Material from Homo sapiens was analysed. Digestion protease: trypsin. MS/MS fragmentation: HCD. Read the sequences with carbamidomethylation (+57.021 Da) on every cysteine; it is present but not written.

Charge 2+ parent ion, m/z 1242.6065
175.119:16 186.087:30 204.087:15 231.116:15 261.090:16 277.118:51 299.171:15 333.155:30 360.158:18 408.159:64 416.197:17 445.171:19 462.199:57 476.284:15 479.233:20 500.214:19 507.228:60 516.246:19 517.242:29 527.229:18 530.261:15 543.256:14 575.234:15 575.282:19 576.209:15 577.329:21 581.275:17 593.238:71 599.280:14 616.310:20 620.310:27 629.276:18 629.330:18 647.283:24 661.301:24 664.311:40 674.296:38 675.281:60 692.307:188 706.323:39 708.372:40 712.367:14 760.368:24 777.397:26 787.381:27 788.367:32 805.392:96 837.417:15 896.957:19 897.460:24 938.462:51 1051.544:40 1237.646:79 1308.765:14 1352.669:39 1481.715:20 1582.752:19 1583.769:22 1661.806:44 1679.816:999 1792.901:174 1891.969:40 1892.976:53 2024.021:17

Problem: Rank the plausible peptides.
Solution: GQFEMVIPTEDSVITEMTSTLR
Match confidence: 99%

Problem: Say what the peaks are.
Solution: 175.119 (y1); 186.087 (b2); 231.116 (int(MV)); 261.090 (int(EM)); 277.118 (int(FE)); 333.155 (b3); 360.158 (int(EMV)); 408.159 (int(FEM)); 445.171 (b4-NH3); 462.199 (b4); 476.284 (y4); 507.228 (int(FEMV)); 575.234 (b5-H2O); 576.209 (b5-NH3); 577.329 (y5); 593.238 (b5); 629.276 (int(PTEDSV)); 664.311 (a6); 674.296 (b6-H2O); 675.281 (b6-NH3); 692.307 (b6); 708.372 (y6); 777.397 (a7); 787.381 (b7-H2O); 788.367 (b7-NH3); 805.392 (b7); 837.417 (y7); 896.957 (y16^2); 897.460 (y16^2 13C); 938.462 (y8); 1051.544 (y9); 1237.646 (y11); 1352.669 (y12); 1481.715 (y13); 1582.752 (y14); 1661.806 (y15-H2O); 1679.816 (y15); 1792.901 (y16); 1891.969 (y17); 1892.976 (y17 13C)

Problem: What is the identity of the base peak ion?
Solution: The peak at m/z 1679.816 comes from y15, that is, the last 15 residues (PTEDSVITEMTSTLR), charge 1+.

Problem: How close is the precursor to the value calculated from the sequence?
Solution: The calculated m/z comes out at 1242.6035, for an error of +2.4 ppm.

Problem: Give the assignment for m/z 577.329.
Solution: What appears at m/z 577.329 is y5, namely the last 5 residues (TSTLR), charge 1+.

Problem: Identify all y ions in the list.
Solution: y1, y4, y5, y6, y7, y8, y9, y11, y12, y13, y14, y15, y16 and y17.